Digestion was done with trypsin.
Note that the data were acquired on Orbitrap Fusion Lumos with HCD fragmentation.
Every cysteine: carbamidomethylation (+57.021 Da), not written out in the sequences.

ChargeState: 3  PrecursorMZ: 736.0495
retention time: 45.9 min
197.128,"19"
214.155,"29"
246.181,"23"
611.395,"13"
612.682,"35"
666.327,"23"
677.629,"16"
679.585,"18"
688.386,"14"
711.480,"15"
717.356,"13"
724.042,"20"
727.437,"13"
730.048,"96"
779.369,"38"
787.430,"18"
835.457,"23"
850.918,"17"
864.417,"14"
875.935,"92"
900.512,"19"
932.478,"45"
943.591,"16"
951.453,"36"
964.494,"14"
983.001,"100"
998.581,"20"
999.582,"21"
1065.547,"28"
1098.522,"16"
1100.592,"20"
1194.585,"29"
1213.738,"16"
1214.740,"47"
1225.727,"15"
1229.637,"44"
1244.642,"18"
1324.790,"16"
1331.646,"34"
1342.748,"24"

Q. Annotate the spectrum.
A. {"y(2) +VK": 246.18, "y(6)": 688.39, "y(7) +F": 835.46, "y(8) +E": 964.49, "y(9) +T": 1065.55, "y(10) +E": 1194.59, "y(11) +H": 1331.65, "y(11)(2+)": 666.33, "y(15)(2+)": 875.94, "y(16)(2+) +L": 932.48, "y(17)(2+) +T": 983.00, "b(15)-H2O(2+)": 850.92, "a(2)": 214.16, "p-H2O(3+)": 730.05}

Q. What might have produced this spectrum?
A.
1. QLTLGAYKHETEFAELEVK | 99%
Looks chimeric with: ENEFSFEDNAIR/2 at m/z 735.83, with y(6) 717.36, y(7) 864.42, y(8) 951.45, y(9) 1098.52